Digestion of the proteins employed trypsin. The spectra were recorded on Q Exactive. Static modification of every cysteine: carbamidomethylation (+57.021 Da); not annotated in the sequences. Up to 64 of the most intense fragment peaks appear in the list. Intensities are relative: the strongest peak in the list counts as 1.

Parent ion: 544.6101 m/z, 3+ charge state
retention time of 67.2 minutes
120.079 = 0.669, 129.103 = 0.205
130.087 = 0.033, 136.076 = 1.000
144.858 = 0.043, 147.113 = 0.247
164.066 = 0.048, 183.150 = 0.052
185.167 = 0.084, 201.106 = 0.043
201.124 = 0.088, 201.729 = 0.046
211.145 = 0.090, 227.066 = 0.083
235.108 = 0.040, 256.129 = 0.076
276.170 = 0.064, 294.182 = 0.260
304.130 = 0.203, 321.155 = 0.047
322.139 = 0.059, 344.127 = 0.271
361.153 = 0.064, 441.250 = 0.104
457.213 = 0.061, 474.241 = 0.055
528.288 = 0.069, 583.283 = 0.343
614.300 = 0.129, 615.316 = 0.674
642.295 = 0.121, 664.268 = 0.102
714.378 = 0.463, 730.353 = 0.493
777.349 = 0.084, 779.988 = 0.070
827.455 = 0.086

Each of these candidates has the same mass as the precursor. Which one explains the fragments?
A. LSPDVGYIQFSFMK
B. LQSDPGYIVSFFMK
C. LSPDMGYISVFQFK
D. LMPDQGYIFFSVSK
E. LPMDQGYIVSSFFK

Pick E, LPMDQGYIVSSFFK.

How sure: near certain
Matched peaks: {"imm(F)": 120.08, "y1-H2O": 129.10, "y1-NH3": 130.09, "imm(Y)": 136.08, "y1": 147.11, "a2": 183.15, "b2": 211.15, "internal SF": 235.11, "y4-NH3++": 256.13, "y2-H2O": 276.17, "y2": 294.18, "internal SSF-H2O": 304.13, "internal SSF": 322.14, "internal PMD": 344.13, "y3": 441.25, "b4": 457.21, "y4": 528.29, "a6": 614.30, "y5": 615.32, "b6": 642.30, "y6": 714.38}